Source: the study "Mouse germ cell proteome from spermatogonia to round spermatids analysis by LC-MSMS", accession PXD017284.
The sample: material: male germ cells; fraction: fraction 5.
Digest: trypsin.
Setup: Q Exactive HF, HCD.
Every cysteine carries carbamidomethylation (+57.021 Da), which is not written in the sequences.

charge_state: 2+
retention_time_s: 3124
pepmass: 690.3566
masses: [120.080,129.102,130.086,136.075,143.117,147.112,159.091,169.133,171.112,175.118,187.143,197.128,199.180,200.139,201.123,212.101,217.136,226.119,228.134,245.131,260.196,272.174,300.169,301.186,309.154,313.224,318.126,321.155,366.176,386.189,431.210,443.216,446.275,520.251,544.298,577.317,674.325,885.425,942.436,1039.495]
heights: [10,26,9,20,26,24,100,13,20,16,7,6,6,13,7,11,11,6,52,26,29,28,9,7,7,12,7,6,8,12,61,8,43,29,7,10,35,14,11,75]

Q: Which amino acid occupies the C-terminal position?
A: R, arginine.

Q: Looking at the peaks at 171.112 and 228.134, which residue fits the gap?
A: It works out to 57.022, which fits glycine (G) (residue mass 57.021).

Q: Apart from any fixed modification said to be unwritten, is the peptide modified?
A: None.

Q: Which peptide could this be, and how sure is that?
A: GLGLPGPNPSPMSR (high, 99%)

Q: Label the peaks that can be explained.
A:
175.118	y1
674.325	y6
885.425	y8
443.216	y8++
942.436	y9
1039.495	y10
520.251	y10++
171.112	b2
228.134	b3
143.117	a2
200.139	a3
309.154	int. PNP
366.176	int. PGPN

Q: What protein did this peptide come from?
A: Decreased expression in renal and prostate cancer protein (Derpc, P0CG14), residues 327 to 340.